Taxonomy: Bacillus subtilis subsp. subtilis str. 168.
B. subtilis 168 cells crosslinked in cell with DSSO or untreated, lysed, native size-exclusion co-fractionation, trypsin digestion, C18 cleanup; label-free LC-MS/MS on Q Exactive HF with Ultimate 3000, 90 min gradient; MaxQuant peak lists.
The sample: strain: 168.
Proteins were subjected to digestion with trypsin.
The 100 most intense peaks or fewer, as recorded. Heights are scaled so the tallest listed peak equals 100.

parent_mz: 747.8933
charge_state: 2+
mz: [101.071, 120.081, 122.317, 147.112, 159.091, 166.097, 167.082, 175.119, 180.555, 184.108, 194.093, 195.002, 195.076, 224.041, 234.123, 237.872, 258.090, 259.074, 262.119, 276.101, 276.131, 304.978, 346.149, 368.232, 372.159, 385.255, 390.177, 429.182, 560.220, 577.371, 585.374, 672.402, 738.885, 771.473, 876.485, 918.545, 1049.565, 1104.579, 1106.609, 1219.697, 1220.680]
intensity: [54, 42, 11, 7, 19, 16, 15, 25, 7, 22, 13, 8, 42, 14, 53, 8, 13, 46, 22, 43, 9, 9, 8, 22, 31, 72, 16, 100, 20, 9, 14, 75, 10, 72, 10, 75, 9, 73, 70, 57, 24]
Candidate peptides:
- QM[Oxidation]LGMFVSTVPLR: firm
Elemental formula: C66H111N17O18S2
Calculated monoisotopic mass: 1493.7734 Da
Share of listed intensity explained: 67%
Bonds covered: 9 of 12
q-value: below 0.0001
Protein match: Surfactin synthase subunit 1 (srfAA, P27206)
Position in protein: 287-299
Organism: Bacillus subtilis
Stretches of unproven order: Q1-M2, T9-V10, P11-L12
Ion assignments: 175.119 y(1), 385.255 y(3), 585.374 y(5), 672.402 y(6), 771.473 y(7), 918.545 y(8), 1049.565 y(9), 1106.609 y(10), 1219.697 y(11), 276.101 b(2), 368.232 y(3)-NH3, 258.090 b(2)-H2O, 259.074 b(2)-NH3, 372.159 b(3)-NH3, 429.182 b(4)-NH3, 560.220 b(5)-NH3, 101.071 a(1), 738.885 precursor-H2O^2+, 120.081 immonium F